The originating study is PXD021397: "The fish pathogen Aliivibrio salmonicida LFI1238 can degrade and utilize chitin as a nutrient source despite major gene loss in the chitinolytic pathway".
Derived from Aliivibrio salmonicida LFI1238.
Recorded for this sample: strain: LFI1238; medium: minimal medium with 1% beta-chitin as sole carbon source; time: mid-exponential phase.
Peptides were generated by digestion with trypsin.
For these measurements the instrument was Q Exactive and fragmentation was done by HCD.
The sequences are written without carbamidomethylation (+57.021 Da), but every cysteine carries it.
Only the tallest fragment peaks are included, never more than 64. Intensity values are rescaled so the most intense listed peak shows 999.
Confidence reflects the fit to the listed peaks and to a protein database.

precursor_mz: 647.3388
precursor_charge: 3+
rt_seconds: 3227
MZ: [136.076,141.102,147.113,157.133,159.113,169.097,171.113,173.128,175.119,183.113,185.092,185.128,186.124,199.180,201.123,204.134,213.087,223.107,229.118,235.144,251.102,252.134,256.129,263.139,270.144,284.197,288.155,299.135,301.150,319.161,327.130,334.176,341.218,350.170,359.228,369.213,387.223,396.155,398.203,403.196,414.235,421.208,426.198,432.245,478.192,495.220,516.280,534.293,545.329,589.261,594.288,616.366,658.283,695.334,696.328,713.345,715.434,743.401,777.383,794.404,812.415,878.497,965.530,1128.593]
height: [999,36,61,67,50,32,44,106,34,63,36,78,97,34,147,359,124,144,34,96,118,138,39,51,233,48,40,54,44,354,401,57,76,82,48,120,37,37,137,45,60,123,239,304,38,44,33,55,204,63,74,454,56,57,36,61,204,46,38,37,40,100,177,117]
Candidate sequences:
1. LSSVPDNVYSYVAIIDGK (0.99)
Modified residues: none | Elemental formula: C88H138N20O29 | Calculated monoisotopic mass: 1938.9939 Da | Precursor mass error: +0.4 ppm | Intensity explained: 85% | Cleavages seen: 14 of 17 | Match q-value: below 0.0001
Assigned peaks: imm. Y = 136.076; y1 = 147.113; AI-CO internal = 157.133; VA internal = 171.113; a2 = 173.128; b2-H2O = 183.113; PD-CO internal = 185.092; AI internal = 185.128; y2-H2O = 186.124; b2 = 201.123; y2 = 204.134; PD internal = 213.087; YS-CO internal = 223.107; ID internal = 229.118; VY-CO internal = 235.144; YS internal = 251.102; VY internal = 263.139; b3-H2O = 270.144; VAI internal = 284.197; b3 = 288.155; y3-H2O = 301.150; y3 = 319.161; PDN internal = 327.130; YVA internal = 334.176; VYS internal = 350.170; a4 = 359.228; b4-H2O = 369.213; b4 = 387.223; y4-H2O = 414.235; SYVA internal = 421.208; VPDN internal = 426.198; y4 = 432.245; y5 = 545.329; PDNVY internal = 589.261; y6 = 616.366; b7-H2O = 695.334; b7 = 713.345; y7 = 715.434; b8-H2O = 794.404; b8 = 812.415; y8 = 878.497; y9 = 965.530; y10 = 1128.593